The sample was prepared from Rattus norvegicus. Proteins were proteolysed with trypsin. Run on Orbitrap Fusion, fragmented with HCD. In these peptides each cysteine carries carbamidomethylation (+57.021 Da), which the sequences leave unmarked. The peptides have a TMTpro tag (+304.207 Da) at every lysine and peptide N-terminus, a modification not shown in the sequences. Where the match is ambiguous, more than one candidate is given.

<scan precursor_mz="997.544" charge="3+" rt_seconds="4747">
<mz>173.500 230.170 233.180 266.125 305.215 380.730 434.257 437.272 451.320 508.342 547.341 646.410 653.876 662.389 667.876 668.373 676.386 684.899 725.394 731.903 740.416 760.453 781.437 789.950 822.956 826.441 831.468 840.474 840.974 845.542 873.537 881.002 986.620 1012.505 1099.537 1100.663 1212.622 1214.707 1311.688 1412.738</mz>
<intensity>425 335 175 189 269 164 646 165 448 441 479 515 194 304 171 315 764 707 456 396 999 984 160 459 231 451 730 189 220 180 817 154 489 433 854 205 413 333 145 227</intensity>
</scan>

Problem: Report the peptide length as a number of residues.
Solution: Peptide length = 22 residues.

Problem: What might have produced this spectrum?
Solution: ELVNLINNHQVTVISGETGCGK, firm, 99%

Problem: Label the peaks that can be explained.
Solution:
451.320,y1
508.342,y2
668.373,y3
725.394,y4
826.441,y5
1012.505,y7
1099.537,y8
1212.622,y9
1311.688,y10
1412.738,y11
434.257,b1
547.341,b2
646.410,b3
760.453,b4
873.537,b5
986.620,b6
1100.663,b7
1214.707,b8
676.386,b9++
740.416,b10++
789.950,b11++
840.474,b12++
667.876,b9-NH3++
731.903,b10-NH3++
781.437,b11-NH3++
831.468,b12-H2O++
881.002,b13-H2O++
845.542,a5
266.125,internal HQ
305.215,whole tag
840.974,b12++ M+1

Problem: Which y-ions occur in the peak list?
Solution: y1, y2, y3, y4, y5, y7, y8, y9, y10 and y11.

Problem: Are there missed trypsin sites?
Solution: None present.

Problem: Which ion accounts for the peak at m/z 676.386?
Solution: That peak, m/z 676.386, is b9++: the first 9 residues (ELVNLINNH), charge 2+.

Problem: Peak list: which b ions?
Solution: b1, b2, b3, b4, b5, b6, b7, b8, b9, b10, b11 and b12.